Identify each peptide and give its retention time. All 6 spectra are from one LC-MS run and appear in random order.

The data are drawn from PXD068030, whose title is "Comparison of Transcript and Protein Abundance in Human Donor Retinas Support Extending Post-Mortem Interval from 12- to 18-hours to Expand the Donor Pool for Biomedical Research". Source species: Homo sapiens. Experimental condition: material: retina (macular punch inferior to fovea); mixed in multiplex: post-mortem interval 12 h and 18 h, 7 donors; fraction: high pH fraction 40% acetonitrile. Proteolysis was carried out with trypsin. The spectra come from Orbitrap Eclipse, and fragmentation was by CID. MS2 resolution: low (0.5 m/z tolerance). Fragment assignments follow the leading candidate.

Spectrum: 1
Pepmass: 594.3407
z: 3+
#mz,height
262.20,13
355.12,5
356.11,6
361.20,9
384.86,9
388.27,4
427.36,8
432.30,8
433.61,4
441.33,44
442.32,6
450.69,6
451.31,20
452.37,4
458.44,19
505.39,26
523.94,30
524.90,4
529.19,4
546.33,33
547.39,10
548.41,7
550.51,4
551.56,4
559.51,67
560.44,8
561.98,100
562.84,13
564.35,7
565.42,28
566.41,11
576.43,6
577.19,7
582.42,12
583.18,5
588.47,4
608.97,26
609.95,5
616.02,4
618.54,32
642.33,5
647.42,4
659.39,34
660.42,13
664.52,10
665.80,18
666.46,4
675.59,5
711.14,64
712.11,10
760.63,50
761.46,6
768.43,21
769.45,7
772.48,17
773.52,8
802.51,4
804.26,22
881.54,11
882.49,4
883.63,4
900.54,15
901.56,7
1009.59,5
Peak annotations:
262.20  y2 +SR
361.20  y3 +V
432.30  y4 +A
546.33  y5 +N
659.39  y6 +L
772.48  y7 +L
900.54  y8 +Q
450.69  y8²⁺
564.35  b2 +[+304.2071]-VC[+57.0215]
768.43  b4 +FG
384.86  b4²⁺
881.54  b5 +I
441.33  b5²⁺
1009.59  b6 +Q
505.39  b6²⁺
561.98  b7²⁺ +L
618.54  b8²⁺ +L
675.59  b9²⁺ +N
711.14  b10²⁺ +A
760.63  b11²⁺ +V
804.26  b12²⁺ +S
642.33  y6-NH3
547.39  y5 M+1
660.42  y6 M+1
769.45  b4 M+1
773.52  y7 M+1
901.56  y8 M+1
Possible sequences:
* [+304.2071]-VC[+57.0215]FGIQLLNAVSR, probability 99%
tR = 92.5 min

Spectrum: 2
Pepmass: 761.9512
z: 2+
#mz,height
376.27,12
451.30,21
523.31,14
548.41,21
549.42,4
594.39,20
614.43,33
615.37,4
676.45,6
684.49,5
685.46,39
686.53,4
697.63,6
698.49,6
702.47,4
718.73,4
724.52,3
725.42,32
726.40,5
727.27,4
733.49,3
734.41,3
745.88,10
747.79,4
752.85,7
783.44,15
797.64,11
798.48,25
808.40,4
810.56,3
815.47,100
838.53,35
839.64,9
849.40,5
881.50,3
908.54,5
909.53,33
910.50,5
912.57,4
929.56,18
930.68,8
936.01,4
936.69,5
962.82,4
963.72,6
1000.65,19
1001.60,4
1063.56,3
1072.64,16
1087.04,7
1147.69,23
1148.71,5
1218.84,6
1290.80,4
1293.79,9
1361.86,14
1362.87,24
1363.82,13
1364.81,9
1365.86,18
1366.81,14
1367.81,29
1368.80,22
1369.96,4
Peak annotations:
451.30  y1 +K[+304.2071]
614.43  y2 +Y
685.46  y3 +A
798.48  y4 +I
929.56  y5 +M
1000.65  y6 +A
1147.69  y7 +F
376.27  b1 +[+304.2071]-A
523.31  b2 +F
594.39  b3 +A
725.42  b4 +M
838.53  b5 +I
909.53  b6 +A
1072.64  b7 +Y
912.57  y5-NH3
810.56  a5
881.50  a6
615.37  y2 M+1
686.53  y3 M+1
726.40  b4 M+1
839.64  b5 M+1
910.50  b6 M+1
930.68  y5 M+1
1001.60  y6 M+1
1148.71  y7 M+1
Possible sequences:
* [+304.2071]-AFAMIAYK[+304.2071], probability 99%
tR = 71.5 min

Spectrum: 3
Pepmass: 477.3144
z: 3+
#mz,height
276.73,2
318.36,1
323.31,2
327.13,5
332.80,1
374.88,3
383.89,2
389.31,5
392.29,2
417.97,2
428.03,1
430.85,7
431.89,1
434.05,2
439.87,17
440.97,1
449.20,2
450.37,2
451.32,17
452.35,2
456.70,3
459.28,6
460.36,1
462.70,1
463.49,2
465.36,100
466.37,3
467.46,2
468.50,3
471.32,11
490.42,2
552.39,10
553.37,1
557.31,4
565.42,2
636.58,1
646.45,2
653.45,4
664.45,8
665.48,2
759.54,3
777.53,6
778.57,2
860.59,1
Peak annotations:
451.32  y1 +K[+304.2071]
552.39  y2 +T
653.45  y3 +T
565.42  b2 +[+304.2071]-LF
664.45  b3 +V
777.53  b4 +L
389.31  b4²⁺
439.87  b5²⁺ +T
490.42  b6²⁺ +T
374.88  y4-H2O²⁺
759.54  b4-H2O
430.85  b5-H2O²⁺
471.32  p-H2O³⁺
452.35  y1 M+1
553.37  y2 M+1
665.48  b3 M+1
778.57  b4 M+1
Possible sequences:
* [+304.2071]-LFVLTTK[+304.2071], probability 99%
tR = 73.6 min

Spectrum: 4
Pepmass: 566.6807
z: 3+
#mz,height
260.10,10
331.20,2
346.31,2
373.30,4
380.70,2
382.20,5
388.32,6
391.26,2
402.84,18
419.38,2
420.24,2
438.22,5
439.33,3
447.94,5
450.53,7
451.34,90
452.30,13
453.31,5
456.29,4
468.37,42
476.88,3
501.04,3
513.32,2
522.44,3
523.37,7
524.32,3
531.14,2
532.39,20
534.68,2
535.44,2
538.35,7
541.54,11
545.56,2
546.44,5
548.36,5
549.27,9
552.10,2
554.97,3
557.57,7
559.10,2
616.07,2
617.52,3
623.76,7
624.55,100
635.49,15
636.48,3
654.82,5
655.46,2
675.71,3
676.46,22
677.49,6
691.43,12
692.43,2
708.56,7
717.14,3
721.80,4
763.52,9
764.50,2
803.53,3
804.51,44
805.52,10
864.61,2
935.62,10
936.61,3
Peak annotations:
451.34  y1 +K[+304.2071]
635.49  y3 +AL
763.52  y4 +Q
447.94  y5²⁺ +M
523.37  b2 +[+304.2071]-FA
691.43  b4 +PA
804.51  b5 +I
402.84  b5²⁺
935.62  b6 +M
468.37  b6²⁺
532.39  b7²⁺ +Q
624.55  b9²⁺ +AL
546.44  y2-H2O
524.32  b2 M+1
636.48  y3 M+1
692.43  b4 M+1
764.50  y4 M+1
805.52  b5 M+1
936.61  b6 M+1
Possible sequences:
* [+304.2071]-FAPAIMQALK[+304.2071], probability 99%
tR = 83.3 min

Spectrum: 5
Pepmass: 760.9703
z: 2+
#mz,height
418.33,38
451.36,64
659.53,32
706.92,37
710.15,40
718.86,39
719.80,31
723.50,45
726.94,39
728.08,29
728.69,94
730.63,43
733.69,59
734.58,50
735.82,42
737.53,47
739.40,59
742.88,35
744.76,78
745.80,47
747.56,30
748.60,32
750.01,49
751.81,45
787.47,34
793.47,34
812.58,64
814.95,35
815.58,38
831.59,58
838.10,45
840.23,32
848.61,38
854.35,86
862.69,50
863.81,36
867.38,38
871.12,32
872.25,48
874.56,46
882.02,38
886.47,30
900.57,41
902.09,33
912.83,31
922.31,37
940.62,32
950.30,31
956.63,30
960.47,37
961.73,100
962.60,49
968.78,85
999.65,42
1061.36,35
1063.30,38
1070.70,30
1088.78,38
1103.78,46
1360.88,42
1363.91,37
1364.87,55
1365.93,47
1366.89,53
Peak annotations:
451.36  y1 +K[+304.2071]
793.47  y5
940.62  y6 +F
1103.78  y7 +Y
418.33  b1 +[+304.2071]-I
728.69  b3 +YF
815.58  b4 +S
886.47  b5 +A
999.65  b6 +I
1070.70  b7 +A
Possible sequences:
* [+304.2071]-IYFSAIAK[+304.2071], probability 99%
tR = 70.6 min

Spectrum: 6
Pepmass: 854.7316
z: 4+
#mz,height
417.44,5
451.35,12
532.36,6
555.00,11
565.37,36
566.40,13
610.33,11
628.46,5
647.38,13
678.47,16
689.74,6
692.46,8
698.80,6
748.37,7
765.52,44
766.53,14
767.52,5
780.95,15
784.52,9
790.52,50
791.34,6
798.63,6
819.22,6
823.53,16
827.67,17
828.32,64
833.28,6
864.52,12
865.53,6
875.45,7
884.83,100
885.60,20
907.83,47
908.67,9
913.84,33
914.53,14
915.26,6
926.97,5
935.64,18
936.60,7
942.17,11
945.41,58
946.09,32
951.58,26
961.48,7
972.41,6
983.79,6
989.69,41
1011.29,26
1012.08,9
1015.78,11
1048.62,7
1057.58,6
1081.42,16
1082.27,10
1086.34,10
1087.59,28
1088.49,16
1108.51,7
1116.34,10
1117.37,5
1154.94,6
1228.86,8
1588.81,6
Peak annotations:
451.35  y1 +K[+304.2071]
565.37  y2 +N
678.47  y3 +L
765.52  y4 +S
864.52  y5 +V
935.64  y6 +A
1048.62  y7 +L
914.53  y11²⁺
610.33  y11³⁺
972.41  y12²⁺ +D
1015.78  y13²⁺ +S
1081.42  y14²⁺ +M
1154.94  y15²⁺ +F
819.22  y16³⁺ +F
647.38  b4
961.48  b6 +WQ
1108.51  b7 +F
555.00  b7²⁺
1588.81  b11
1011.29  b12²⁺ +K[+304.2071]
1116.34  b14²⁺ +PL
790.52  b15³⁺ +H
884.83  b18³⁺ +LAV
913.84  b19³⁺ +S
951.58  b20³⁺ +L
989.69  b21³⁺ +N
748.37  y4-NH3
566.40  y2 M+1
766.53  y4 M+1
865.53  y5 M+1
936.60  y6 M+1
Possible sequences:
* [+304.2071]-AEAAWQFFMSDK[+304.2071]PLHLAVSLNK[+304.2071], probability 99%
tR = 106.4 min